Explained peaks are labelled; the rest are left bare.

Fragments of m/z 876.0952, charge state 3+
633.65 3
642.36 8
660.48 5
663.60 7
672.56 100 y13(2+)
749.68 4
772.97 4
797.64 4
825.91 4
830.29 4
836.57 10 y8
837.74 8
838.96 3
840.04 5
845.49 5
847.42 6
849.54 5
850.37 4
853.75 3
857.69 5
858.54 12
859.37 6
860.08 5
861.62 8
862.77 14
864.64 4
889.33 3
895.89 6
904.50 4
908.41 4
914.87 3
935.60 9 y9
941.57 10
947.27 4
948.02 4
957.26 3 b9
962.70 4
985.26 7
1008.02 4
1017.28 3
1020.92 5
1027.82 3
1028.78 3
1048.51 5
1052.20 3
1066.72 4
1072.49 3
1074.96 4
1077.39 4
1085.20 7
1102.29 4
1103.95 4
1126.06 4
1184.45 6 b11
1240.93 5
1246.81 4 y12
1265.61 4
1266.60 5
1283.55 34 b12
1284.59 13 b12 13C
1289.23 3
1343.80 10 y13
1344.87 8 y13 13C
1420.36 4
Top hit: DSM[+15.9949]SGSFNDINVPPTLVSFAVDVAK, probability 0.90
Mods: oxidation on M3 | Backbone bonds with an ion: 6 of 24 | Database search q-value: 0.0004 | Protein match: Phosphoribosylformylglycinamidine synthase (SAMN02745229_03150, A0A1M6BFQ8) | Location: 799-823 | Protein's organism: Butyrivibrio fibrisolvens | Neutral mass: 2625.264 Da | Residues whose order the peaks leave open: D1-D9, I10-N11, P14-L16, S18-K25

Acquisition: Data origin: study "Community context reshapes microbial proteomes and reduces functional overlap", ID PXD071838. Proteolysis: trypsin. Fragment ions were generated by CID. Low-resolution MS/MS; allow 0.5 m/z on fragment masses.